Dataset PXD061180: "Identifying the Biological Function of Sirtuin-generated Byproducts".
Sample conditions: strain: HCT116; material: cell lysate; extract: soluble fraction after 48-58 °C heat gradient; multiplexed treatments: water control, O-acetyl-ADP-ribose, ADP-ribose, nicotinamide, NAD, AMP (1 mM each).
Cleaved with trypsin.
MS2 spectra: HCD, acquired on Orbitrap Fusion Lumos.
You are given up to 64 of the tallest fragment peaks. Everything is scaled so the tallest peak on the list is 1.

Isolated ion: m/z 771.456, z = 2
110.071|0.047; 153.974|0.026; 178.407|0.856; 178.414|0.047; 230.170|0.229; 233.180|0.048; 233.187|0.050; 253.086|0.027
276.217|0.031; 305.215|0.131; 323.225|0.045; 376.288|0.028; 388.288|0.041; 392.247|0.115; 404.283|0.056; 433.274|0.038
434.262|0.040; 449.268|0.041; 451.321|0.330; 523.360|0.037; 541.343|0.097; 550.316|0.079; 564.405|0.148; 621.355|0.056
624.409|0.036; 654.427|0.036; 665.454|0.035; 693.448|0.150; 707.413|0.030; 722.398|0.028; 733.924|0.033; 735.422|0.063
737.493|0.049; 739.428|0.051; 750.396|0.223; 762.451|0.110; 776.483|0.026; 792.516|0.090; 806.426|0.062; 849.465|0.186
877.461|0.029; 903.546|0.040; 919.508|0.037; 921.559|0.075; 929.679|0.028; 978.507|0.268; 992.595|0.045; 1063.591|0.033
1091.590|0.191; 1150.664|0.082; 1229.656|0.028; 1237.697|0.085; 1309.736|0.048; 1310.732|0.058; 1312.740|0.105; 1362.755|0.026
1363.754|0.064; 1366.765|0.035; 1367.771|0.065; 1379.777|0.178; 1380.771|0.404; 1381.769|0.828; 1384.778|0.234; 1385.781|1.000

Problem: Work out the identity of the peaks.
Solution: 451.321 y1 +K[TMTpro], 564.405 y2 +L, 693.448 y3 +E, 792.516 y4 +V, 921.559 y5 +E, 992.595 y6 +A, 1150.664 y8 +GT, 392.247 b1 +[TMTpro]-S, 449.268 b2 +G, 550.316 b3 +T, 621.355 b4 +A, 750.396 b5 +E, 849.465 b6 +V, 978.507 b7 +E, 1091.590 b8 +L, 903.546 y5-H2O, 722.398 a5, 1063.591 a8, 762.451 precursor-H2O++, 305.215 tag ion

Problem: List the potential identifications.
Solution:
- [TMTpro]-SGTAEVELK[TMTpro]	99%

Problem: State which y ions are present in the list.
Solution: y1, y2, y3, y4, y5, y6 and y8.

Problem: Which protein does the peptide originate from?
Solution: Pyruvate kinase PKM (PKM, P14618), residues 127 to 135.

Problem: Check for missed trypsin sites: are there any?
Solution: No missed cleavages.

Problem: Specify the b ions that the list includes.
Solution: b1, b2, b3, b4, b5, b6, b7 and b8.